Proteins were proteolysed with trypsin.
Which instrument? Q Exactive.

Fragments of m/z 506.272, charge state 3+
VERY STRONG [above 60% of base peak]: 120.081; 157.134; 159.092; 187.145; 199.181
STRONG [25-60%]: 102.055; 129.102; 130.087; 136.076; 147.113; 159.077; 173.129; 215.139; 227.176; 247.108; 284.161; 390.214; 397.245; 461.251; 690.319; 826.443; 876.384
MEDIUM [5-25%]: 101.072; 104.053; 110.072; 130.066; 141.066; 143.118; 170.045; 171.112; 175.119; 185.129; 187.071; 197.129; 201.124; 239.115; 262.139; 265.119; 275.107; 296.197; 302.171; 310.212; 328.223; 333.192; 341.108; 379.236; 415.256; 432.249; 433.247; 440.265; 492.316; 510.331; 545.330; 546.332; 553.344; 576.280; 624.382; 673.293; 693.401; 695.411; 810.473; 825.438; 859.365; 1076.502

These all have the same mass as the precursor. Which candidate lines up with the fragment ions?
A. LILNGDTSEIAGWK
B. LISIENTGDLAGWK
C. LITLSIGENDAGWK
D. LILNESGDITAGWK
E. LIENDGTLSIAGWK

(C)

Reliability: 99%
Assigned peaks:
102.055	imm. E
129.102	y1-H2O
130.087	y1-NH3
147.113	y1
159.092	imm. W
199.181	a2
227.176	b2
284.161	TLS-H2O internal
302.171	TLS internal
310.212	b3-H2O
328.223	b3
333.192	y2
390.214	y3
415.256	ITLS internal
461.251	y4
510.331	b5-H2O
576.280	y5
673.293	y6-NH3
690.319	y6
859.365	y8-NH3
876.384	y8
1076.502	y10